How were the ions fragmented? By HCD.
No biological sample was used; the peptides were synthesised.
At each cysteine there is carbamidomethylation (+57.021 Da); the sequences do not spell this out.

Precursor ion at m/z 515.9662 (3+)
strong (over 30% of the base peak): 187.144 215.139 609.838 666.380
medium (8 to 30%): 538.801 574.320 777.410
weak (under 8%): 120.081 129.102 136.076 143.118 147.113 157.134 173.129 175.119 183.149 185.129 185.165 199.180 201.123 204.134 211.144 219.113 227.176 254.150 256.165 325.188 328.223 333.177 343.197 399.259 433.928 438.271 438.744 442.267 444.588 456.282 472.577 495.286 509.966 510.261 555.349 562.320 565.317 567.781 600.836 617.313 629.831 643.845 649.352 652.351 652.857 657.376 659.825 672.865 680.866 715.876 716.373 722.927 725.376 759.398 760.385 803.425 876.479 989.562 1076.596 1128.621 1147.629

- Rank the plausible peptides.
  TLLAASLVQSTKEGK
Conf.: 99%
Other contenders: none

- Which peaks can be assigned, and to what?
  129.102,y1-H2O
147.113,y1
157.134,internal LA-CO
173.129,internal SL-CO
185.129,internal LA
187.144,a2
199.180,internal LL-CO
201.123,internal SL
204.134,y2
215.139,b2
227.176,internal LL
256.165,internal LAA
328.223,b3
333.177,y3
343.197,internal LAAS
399.259,b4
438.744,y8^2
444.588,y13^3
495.286,y9^2
509.966,parent-H2O^3
538.801,y10^2
562.320,y5
565.317,y11-H2O^2
574.320,y11^2
600.836,y12-H2O^2
609.838,y12^2
649.352,y6
657.376,y13-H2O^2
666.380,y13^2
722.927,y14^2
759.398,y7-H2O
760.385,y7-NH3
777.410,y7
876.479,y8
989.562,y9
1076.596,y10
1147.629,y11